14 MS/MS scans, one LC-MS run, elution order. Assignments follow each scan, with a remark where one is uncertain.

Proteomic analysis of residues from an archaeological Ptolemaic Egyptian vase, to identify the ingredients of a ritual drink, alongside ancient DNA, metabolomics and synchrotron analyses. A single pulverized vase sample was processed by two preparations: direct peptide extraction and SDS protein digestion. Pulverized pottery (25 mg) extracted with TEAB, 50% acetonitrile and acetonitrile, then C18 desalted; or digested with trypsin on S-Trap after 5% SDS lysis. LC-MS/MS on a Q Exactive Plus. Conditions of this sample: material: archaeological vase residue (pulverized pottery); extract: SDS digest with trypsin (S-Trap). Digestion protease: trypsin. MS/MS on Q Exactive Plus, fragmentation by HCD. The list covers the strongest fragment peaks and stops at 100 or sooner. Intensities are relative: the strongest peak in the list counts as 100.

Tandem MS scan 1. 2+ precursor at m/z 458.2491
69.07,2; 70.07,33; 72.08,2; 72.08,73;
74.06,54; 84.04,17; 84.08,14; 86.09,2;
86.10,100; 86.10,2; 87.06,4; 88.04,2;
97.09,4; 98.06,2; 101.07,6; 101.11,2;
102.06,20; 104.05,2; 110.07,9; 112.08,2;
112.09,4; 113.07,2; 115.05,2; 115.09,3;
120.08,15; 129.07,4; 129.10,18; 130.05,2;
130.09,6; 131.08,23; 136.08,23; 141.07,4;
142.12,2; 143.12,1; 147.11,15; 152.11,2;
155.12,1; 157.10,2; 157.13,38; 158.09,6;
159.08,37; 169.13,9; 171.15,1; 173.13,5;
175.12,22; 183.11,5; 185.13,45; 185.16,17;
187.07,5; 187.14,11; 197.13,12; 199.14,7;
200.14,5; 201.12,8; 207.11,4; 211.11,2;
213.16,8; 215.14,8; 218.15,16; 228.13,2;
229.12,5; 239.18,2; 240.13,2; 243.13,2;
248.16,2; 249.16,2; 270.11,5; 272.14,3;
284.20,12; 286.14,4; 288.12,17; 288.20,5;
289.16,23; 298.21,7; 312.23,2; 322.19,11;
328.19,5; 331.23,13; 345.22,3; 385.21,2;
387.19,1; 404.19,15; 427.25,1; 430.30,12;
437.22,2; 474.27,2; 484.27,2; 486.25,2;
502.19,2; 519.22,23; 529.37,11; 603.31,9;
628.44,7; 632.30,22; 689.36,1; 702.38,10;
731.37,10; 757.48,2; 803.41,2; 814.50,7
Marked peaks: y1 +R (175.12), y3 +GG (289.16), y4 +D (404.19), y5 +N(deam) (519.22), y6 +I (632.30), y7 +V (731.37), b2 +AL (185.13), b3 +V (284.20), y1-NH3 (158.09), y3-NH3 (272.14), y5-NH3 (502.19), a2 (157.13), int VIN(deam) (328.19), V immonium (72.08), L/I immonium (86.10), D immonium (88.04), R-NH3 immonium (112.09)
Assignment: ALVIN(deam)DGGR [99%]
Formula: C38H66N12O14
Mass error: +1.6 ppm
Residues whose order the peaks leave open: A1-L2

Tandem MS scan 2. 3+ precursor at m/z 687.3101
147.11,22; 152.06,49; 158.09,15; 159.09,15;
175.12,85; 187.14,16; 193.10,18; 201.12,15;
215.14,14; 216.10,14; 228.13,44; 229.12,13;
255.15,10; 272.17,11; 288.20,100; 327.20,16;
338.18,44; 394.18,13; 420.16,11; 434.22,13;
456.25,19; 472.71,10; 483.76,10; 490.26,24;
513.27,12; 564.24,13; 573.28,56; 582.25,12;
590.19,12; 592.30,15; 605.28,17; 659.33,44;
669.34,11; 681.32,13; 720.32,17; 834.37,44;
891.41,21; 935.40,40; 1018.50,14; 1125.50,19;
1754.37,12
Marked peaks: y1 +R (175.12), y2 +I (288.20), y4 +S(fo)S (490.26), y5 +D (605.28), y6 +D (720.32), y7 +N (834.37), y8 +T (935.40), b3 +NYR (434.22), b8 (891.41), b10 +YA (1125.50), y1-NH3 (158.09), prec-H2O+++ (681.32), int SI (201.12), int TN (216.10)
Assignment: NYRPM(ox)GVGYATNDDS(fo)SIR [45%]; or NYRPM(ox)GVGYATNDDSS(fo)IR [45%]; or other [10%]
The site of the modification is ambiguous.

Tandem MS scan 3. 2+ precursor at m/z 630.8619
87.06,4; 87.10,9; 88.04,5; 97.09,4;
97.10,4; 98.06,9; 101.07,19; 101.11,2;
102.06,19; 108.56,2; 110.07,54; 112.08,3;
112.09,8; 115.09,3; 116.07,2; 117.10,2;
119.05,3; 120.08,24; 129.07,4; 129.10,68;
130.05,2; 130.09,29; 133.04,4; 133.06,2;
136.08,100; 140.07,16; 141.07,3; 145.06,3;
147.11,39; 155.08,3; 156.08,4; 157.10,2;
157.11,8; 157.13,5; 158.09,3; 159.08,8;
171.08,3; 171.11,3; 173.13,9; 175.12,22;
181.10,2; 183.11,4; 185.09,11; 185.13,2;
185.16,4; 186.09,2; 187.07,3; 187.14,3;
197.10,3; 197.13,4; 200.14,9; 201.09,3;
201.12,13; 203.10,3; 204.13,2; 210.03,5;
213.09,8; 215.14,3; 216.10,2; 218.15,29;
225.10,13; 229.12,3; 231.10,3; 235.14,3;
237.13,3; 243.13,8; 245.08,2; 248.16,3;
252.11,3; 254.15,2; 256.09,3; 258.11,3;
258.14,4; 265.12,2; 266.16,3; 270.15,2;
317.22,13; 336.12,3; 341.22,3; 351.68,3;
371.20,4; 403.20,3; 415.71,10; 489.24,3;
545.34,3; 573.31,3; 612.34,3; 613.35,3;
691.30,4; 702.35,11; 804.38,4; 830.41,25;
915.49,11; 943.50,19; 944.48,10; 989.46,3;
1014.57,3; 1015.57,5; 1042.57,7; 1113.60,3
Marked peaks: y1 +K (147.11), y2 +A (218.15), y3 +V (317.22), b5 (573.31), b6 +E (702.35), b6++ (351.68), b7 +Q (830.41), b7++ (415.71), b8 +I (943.50), b9 +V (1042.57), b10 +A (1113.60), y1-H2O (129.10), y1-NH3 (130.09), y2-H2O (200.14), y2-NH3 (201.12), a9 (1014.57), int QIV (341.22), Q immonium (101.07), K immonium (101.11), E immonium (102.06), R-NH3 immonium (112.09), F immonium (120.08), a9 M+1 (1015.57)
Assignment: RPFTAEQIVAK at M+1 [99%]
Formula: C57H94N16O16
Residues whose order the peaks leave open: R1-A5

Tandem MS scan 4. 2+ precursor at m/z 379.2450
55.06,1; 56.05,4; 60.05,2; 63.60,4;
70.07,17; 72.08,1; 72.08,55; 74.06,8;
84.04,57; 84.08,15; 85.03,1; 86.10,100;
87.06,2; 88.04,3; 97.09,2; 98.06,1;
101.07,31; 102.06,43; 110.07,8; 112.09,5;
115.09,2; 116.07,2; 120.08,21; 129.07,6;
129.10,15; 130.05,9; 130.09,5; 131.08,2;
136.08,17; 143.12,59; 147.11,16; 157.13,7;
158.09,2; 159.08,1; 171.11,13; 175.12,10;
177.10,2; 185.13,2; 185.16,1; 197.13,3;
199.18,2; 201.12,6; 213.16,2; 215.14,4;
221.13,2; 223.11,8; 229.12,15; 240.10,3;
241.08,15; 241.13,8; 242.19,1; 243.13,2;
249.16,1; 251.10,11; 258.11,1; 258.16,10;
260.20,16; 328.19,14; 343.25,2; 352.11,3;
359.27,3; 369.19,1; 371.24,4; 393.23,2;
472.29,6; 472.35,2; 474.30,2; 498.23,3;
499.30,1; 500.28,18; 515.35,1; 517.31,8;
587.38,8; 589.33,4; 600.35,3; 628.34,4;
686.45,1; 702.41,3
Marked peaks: y1 +K (147.11), y2 +L (260.20), y3 +V (359.27), y4 +L (472.35), y5 +N(deam) (587.38), y6 +V (686.45), b2 +AV (171.11), y1-H2O (129.10), y1-NH3 (130.09), y2-H2O (242.19), a2 (143.12), int VN(deam)L (328.19), V immonium (72.08), K-NH3 immonium (84.08), L/I immonium (86.10)
Assignment: AVN(deam)LVLK [95%]
Formula: C35H64N8O10
Mass error: +1.2 ppm
Residues whose order the peaks leave open: none

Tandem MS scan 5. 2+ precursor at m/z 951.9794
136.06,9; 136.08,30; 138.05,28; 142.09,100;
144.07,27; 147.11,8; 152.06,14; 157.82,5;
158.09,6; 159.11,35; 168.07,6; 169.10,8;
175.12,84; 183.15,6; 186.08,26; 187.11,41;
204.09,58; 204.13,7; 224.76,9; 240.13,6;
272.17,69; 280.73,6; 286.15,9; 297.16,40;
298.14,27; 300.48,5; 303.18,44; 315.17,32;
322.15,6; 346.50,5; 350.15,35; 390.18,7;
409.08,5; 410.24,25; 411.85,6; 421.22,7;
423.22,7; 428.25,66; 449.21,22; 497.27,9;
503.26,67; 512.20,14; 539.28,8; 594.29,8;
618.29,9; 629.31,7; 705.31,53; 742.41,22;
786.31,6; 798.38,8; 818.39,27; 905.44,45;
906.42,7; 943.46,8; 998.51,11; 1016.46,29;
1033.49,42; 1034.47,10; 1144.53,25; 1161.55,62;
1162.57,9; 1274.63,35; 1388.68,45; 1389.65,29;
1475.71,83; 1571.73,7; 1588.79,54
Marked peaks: y1 +R (175.12), y2 +Q (303.18), y4 +AE (503.26), y5 +D (618.29), y6 +S (705.31), y7 +I (818.39), y8 +S (905.44), y9 +Q (1033.49), y10 +Q (1161.55), y11 +L (1274.63), y12 +N (1388.68), y13 +S (1475.71), y14 +I (1588.79), b2 +K(cm)Q (315.17), b3 +I (428.25), b6 +SNL (742.41), y1-NH3 (158.09), y2-NH3 (286.15), y9-NH3 (1016.46), y10-NH3 (1144.53), b2-H2O (297.16), b2-NH3 (298.14), b3-H2O (410.24), b4-H2O (497.27), a1 (159.11), prec-NH3++ (943.46)
Assignment: K(cm)QISNLQQSISDAEQR [50%]; or (cm)-KQISNLQQSISDAEQR [25%]; or other [25%]
The site of the modification is ambiguous.

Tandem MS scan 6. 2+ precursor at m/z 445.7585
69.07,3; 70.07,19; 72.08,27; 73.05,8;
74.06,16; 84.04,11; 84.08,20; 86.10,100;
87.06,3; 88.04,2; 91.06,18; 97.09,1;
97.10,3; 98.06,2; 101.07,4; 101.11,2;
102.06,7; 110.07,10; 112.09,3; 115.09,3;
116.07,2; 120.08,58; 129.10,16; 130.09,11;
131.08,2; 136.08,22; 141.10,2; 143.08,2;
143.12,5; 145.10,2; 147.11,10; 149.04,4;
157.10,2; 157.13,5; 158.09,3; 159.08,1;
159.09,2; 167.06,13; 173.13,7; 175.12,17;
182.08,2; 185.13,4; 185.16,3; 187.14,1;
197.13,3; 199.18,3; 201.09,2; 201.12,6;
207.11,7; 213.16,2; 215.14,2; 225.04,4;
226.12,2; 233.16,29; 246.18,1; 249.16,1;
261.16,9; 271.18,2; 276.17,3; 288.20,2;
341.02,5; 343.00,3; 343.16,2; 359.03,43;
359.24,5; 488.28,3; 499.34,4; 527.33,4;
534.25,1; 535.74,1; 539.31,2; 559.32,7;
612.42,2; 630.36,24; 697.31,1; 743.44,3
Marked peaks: y1 +R (175.12), y2 +L (288.20), y3 +A (359.24), y4 +E (488.28), y5 +A (559.32), y6 +A (630.36), y7 +L (743.44), b2 +FL (261.16), y1-NH3 (158.09), y2-NH3 (271.18), a2 (233.16), int AA-CO (115.09), int AA (143.08), int LA-CO (157.13), int LA (185.13), int AE (201.09), int AAEA (343.16), E-H2O immonium (84.04), L/I immonium (86.10), E immonium (102.06), R-NH3 immonium (112.09), F immonium (120.08)
Assignment: FLAAEALR [85%]; or other [15%]
Formula: C41H67N11O11
Mass error: +0.3 ppm
Residues whose order the peaks leave open: none

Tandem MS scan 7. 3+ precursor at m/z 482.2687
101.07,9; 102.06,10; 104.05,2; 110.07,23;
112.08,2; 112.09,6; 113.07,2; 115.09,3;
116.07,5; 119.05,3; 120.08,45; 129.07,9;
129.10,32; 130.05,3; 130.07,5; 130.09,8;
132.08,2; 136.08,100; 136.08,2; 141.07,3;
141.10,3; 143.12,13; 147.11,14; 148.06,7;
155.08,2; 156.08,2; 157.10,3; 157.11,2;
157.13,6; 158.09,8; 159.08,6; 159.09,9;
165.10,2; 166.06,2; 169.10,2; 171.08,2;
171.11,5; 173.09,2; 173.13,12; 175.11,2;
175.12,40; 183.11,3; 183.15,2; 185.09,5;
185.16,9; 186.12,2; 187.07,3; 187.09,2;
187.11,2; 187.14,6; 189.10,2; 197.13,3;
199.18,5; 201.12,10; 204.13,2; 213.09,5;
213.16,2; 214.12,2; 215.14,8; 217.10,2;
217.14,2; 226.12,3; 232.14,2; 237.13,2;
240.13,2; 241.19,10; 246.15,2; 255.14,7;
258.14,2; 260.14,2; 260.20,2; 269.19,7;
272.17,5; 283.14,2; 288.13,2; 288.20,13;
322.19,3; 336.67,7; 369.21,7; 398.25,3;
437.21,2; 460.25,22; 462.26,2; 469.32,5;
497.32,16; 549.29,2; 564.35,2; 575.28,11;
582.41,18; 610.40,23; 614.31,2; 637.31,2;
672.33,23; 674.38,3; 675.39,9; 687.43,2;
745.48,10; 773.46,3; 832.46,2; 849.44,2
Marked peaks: y1 +R (175.12), y2 +P (272.17), y4 +TS (460.25), y5 +D (575.28), y6 +P (672.33), y6++ (336.67), b2 +K(fo)G (214.12), b7 (773.46), y1-H2O (157.11), y1-NH3 (158.09), y2-NH3 (255.14), a1 (129.10), a2 (186.12), R-NH3 immonium (112.09), Y immonium (136.08)
Assignment: K(fo)GIAVLYPDTSPR [15%]; or (fo)-KGIAVLYPDTSPR [5%]; or other [80%]
The site of the modification is ambiguous.

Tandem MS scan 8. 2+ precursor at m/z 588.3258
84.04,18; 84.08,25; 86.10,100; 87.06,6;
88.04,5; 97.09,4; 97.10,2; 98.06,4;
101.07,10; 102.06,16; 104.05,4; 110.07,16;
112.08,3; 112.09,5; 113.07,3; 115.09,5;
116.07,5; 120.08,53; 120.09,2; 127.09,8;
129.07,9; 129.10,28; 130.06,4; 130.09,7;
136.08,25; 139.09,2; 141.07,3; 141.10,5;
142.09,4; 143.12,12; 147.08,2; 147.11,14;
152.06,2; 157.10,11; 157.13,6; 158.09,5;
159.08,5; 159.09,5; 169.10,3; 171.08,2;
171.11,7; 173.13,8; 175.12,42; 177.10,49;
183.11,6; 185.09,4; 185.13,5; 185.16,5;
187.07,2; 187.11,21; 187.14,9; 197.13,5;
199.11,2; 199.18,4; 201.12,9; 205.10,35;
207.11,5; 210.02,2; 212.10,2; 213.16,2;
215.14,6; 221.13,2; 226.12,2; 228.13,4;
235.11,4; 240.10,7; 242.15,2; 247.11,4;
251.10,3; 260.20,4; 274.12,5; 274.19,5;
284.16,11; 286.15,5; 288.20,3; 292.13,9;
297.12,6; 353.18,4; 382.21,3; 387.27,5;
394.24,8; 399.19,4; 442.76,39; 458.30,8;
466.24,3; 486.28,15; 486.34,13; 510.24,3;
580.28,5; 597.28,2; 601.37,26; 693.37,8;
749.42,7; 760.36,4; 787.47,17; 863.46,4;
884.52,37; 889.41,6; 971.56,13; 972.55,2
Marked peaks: y1 +R (175.12), y2 +V (274.19), y3 +L (387.27), y4 +V (486.34), y5 +D (601.37), y6 +K(cm) (787.47), y6++ (394.24), y7 +P (884.52), y7++ (442.76), y8 +S (971.56), y8++ (486.28), b2 +GF (205.10), b3 +S (292.13), y1-NH3 (158.09), b3-H2O (274.12), a2 (177.10), int SP-CO (157.10), int SP (185.09), int VL-CO (185.16), int FS-CO (207.11), int VL (213.16), int FS (235.11), int PK(cm) (284.16), int PK(cm)D (399.19), L/I immonium (86.10), D immonium (88.04), R-NH3 immonium (112.09), F immonium (120.08)
Assignment: GFSPK(cm)DVLVR [75%]; or other [25%]

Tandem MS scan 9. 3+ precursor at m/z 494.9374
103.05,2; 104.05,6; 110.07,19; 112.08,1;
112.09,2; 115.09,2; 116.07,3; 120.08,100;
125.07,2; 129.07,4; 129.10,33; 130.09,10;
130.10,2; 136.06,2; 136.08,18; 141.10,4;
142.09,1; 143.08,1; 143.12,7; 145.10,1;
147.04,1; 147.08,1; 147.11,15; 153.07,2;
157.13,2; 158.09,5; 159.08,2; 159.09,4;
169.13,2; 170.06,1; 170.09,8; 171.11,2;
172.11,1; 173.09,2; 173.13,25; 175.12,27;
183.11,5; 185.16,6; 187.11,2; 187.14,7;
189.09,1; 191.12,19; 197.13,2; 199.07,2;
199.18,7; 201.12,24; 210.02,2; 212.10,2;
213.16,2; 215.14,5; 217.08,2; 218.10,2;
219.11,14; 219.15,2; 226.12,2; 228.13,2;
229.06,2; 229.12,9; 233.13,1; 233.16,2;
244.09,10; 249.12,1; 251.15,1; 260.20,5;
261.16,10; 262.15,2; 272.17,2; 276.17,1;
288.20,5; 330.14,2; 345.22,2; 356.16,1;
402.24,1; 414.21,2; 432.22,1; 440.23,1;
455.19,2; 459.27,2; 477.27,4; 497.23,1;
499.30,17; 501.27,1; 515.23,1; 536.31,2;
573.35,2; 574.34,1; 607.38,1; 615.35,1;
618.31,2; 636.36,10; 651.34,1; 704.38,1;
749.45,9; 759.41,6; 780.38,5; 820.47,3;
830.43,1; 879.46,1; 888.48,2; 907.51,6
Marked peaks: y1 +R (175.12), y2 +I (288.20), y3 +N (402.24), y4 +P (499.30), y5 +H (636.36), y7 +AI (820.47), y8 +S (907.51), b2 +FA (219.11), y1-NH3 (158.09), a2 (191.12), a3 (262.15), int AA-CO (115.09), int AG (129.07), int AA (143.08), int SA (159.08), int IS-CO (173.13), int IS-H2O (183.11), int IS (201.12), int PN (212.10), int NI (228.13), int DI (229.12), int AGD (244.09), int IH (251.15), H immonium (110.07), R-NH3 immonium (112.09), F immonium (120.08)
Assignment: FAAGDISAIHPNIR at M+1 [99%]
Formula: C66H104N20O19
Residues whose order the peaks leave open: F1-A2, A3-I6, A8-I9

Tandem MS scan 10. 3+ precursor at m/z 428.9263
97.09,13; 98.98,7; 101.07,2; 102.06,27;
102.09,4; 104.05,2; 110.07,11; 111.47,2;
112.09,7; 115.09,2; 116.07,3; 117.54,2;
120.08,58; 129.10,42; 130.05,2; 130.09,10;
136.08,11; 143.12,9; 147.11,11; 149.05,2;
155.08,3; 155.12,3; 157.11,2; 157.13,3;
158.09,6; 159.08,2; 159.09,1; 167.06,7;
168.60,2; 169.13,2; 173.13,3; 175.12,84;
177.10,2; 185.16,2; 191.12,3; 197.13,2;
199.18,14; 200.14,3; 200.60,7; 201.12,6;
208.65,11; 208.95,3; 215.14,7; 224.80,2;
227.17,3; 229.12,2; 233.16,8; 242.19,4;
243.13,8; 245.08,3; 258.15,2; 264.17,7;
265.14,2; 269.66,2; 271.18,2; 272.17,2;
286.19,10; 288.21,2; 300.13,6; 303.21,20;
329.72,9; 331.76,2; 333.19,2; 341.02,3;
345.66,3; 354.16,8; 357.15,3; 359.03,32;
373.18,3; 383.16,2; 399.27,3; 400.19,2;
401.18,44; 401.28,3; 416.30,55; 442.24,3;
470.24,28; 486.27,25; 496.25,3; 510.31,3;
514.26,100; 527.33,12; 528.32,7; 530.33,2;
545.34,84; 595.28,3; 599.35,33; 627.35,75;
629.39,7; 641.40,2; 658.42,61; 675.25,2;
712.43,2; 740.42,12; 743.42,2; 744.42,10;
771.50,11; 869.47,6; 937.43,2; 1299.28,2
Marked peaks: y1 +R (175.12), y2 +K (303.21), y3 +L (416.30), y3++ (208.65), y4 +E (545.34), y5 +L (658.42), y5++ (329.72), y6 +L (771.50), b2 +(fo)-RD (300.13), b3 +T (401.18), b4 +L (514.26), b5 +L (627.35), b7 +LE (869.47), y1-NH3 (158.09), y2-NH3 (286.19), y3-NH3 (399.27), y3-NH3++ (200.14), y4-H2O (527.33), y4-NH3 (528.32), y4-H2O++ (264.17), y5-NH3 (641.40), b3-H2O (383.16), b4-H2O (496.25), a1 (157.11), a3 (373.18), a4 (486.27), a5 (599.35), int TL-H2O (197.13), int LL-CO (199.18), int TL (215.14), int LL (227.17), int LK (242.19), int LE (243.13), E immonium (102.06), R-NH3 immonium (112.09)
Assignment: (fo)-RDTLLLELKR [85%]; or other [15%]
Formula: C56H101N17O17
Mass error: +0.7 ppm
Residues whose order the peaks leave open: R1-D2

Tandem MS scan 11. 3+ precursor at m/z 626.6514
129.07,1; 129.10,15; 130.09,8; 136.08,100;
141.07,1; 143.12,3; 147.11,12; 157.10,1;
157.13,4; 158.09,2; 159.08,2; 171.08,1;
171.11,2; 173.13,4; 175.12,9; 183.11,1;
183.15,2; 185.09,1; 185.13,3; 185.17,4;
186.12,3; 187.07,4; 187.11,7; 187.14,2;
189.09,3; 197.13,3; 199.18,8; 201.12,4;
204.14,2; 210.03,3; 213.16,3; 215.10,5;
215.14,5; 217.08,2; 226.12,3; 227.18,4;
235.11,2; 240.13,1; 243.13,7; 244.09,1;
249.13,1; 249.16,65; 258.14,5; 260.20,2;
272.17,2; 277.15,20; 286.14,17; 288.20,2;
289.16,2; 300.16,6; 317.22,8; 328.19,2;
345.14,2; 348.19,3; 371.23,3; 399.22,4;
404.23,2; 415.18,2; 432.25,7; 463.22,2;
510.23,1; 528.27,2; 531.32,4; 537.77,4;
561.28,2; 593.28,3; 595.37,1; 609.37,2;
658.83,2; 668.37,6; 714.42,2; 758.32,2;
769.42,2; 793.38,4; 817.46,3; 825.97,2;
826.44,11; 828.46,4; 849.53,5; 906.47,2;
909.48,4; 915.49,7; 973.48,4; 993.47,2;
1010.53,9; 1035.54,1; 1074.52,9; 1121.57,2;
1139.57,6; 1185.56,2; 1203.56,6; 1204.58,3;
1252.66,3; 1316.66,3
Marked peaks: y1 +K (147.11), y2 +L (260.20), y3 +G (317.22), y4 +D (432.25), y5 +V (531.32), y6 +H (668.37), y7 +T (769.42), y8 +G (826.44), b2 +YL (277.15), b3 +A (348.19), b4 +D (463.22), y1-H2O (129.10), y1-NH3 (130.09), a2 (249.16), int GT-H2O (141.07), int GL-CO (143.12), int LA-CO (157.13), int GT (159.08), int GL (171.11), int LA (185.13), int AD (187.07), int VD-CO (187.11), int IL-CO (199.18), int VD (215.10), int LE-CO (215.14), int IL (227.18), int LE (243.13), int DGL (286.14), int LAD (300.16), Y immonium (136.08)
Assignment: YLADILETMGTHVDGLK at M+2 [90%]
Formula: C83H134N20O27S
Residues whose order the peaks leave open: Y1-L2, I5-M9

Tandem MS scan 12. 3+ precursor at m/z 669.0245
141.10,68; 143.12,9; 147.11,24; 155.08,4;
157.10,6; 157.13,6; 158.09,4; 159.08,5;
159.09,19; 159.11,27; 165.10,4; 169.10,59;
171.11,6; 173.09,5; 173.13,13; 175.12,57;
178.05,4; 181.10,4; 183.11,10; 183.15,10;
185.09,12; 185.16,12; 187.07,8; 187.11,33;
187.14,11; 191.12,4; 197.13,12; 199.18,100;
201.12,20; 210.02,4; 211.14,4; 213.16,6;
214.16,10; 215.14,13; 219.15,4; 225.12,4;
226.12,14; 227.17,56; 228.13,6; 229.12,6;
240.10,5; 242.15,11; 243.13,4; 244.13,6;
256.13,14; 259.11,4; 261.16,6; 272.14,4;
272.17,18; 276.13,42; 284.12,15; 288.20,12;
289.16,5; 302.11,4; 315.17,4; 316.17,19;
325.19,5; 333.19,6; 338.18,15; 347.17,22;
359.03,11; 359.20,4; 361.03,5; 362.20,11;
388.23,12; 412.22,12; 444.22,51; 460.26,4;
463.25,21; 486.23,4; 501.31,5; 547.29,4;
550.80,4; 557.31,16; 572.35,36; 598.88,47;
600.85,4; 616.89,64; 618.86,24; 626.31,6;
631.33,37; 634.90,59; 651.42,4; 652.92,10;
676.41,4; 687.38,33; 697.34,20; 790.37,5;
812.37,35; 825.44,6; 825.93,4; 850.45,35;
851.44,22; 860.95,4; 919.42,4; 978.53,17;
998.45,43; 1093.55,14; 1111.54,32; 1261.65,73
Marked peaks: y1 +R (175.12), y2 +N (289.16), y3 +V (388.23), y4 +L (501.31), y5 +A (572.35), y6 +D (687.38), y7 +Y (850.45), y8 +K (978.53), y9 +D (1093.55), y9++ (547.29), y11 +PA (1261.65), y11++ (631.33), y14++ +FQI (825.44), y15++ +A (860.95), b2 +VS (187.11), y1-NH3 (158.09), y2-NH3 (272.14), b2-H2O (169.10), a2 (159.11), int SPA (256.13), int PAD (284.12), int PAF (316.17), int AFQ (347.17), int PADK (412.22), int PAFQ (444.22), int AFQI (460.26), int PAFQI (557.31)
Assignment: VSPAFQIPADKYDALVNR at M+1 [99%]
Formula: C91H142N24O27
Residues whose order the peaks leave open: V1-S2, F5-I7, P8-A9

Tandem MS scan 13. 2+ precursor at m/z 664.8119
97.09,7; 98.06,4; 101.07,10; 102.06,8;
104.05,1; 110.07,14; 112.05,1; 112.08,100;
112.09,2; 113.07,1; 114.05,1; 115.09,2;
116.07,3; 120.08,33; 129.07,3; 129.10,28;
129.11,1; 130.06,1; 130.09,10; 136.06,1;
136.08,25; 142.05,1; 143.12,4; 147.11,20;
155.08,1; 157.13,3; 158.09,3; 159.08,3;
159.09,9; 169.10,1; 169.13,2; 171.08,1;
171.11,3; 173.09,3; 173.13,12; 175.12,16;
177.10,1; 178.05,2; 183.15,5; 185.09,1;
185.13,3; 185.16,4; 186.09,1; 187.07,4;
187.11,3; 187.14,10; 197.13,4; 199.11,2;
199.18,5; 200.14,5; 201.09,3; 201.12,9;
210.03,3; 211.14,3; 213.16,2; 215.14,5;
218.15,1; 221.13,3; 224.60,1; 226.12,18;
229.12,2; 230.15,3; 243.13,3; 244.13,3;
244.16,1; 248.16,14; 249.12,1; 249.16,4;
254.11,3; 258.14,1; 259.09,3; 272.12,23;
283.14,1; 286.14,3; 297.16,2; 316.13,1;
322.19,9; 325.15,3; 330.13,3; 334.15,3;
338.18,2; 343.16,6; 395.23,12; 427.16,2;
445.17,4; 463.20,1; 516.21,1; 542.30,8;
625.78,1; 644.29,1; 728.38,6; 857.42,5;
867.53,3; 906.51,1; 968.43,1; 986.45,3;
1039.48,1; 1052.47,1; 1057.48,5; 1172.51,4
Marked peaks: y1 +K (147.11), y2 +T (248.16), y3 +F (395.23), y4 +F (542.30), y5 +W (728.38), y6 +E (857.42), y7 +E (986.45), y9 +DA (1172.51), b2 +K(fo)D (272.12), b3 +A (343.16), y1-NH3 (130.09), y2-H2O (230.15), y8-H2O (1039.48), b2-H2O (254.11), b3-H2O (325.15), a1 (129.10), a2 (244.13), int AEE (330.13), int EEW-H2O (427.16), int EEW (445.17), int EWF (463.20), E immonium (102.06), F immonium (120.08), W immonium (159.09)
Assignment: K(fo)DAEEWFFTK [90%]
Formula: C63H85N13O19
Mass error: +0.6 ppm
Residues whose order the peaks leave open: none

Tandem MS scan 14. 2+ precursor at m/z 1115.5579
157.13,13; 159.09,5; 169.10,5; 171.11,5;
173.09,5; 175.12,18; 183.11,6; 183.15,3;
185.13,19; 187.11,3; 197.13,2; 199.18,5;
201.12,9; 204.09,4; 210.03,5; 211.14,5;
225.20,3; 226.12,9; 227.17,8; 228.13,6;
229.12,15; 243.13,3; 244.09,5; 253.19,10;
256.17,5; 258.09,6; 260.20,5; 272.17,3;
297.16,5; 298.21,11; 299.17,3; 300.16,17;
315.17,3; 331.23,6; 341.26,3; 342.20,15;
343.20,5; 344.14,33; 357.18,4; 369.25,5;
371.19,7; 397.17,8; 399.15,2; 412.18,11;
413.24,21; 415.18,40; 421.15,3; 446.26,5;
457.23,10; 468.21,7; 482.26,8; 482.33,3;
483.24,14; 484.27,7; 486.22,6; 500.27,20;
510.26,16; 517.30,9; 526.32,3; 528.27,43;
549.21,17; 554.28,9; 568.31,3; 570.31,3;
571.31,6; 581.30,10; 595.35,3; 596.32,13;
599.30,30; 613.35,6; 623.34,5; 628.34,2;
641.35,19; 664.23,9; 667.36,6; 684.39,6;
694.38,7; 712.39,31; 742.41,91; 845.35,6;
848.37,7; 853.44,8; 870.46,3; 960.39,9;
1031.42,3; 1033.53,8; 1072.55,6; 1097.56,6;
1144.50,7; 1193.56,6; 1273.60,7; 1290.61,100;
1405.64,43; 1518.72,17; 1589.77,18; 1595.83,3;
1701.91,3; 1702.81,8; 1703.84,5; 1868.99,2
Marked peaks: no assignments
Assignment: no confident match